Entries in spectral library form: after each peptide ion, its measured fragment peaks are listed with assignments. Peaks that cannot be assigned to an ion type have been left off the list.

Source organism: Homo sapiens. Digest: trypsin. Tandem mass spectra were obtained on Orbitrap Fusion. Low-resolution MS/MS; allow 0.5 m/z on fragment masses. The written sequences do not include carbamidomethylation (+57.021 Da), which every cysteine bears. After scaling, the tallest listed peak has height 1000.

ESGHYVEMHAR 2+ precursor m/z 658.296
```
649.39(1000) (precursor-H2O++)
742.50(362) (y6)
643.35(293) (y5)
905.47(286) (y7)
574.30(149) (b5)
411.19(143) (b4)
906.58(141) (y7 isotope)
550.59(136) (y9++)
743.39(95) (y6 isotope)
383.17(94) (y3 or a4)
593.95(89) (y10++)
175.23(67) (y1)
```
Probability: 99%

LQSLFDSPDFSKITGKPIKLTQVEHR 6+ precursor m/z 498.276
```
120.22(1000) (imm F)
312.20(680) (y2)
311.19(627) (b3-H2O)
611.11(586) (y10++)
175.07(528) (y1)
329.20(500) (b3)
242.23(489) (b2)
424.25(396) (y3-NH3 or b4-H2O)
769.46(387) (y6)
754.15(311) (y13++)
441.28(281) (y3)
810.74(275) (y14++)
882.57(236) (y7)
540.29(229) (y4)
505.82(209) (y8++)
668.46(150) (y5)
770.45(149) (y6 isotope)
703.58(143) (y12++)
```
Probability: 99%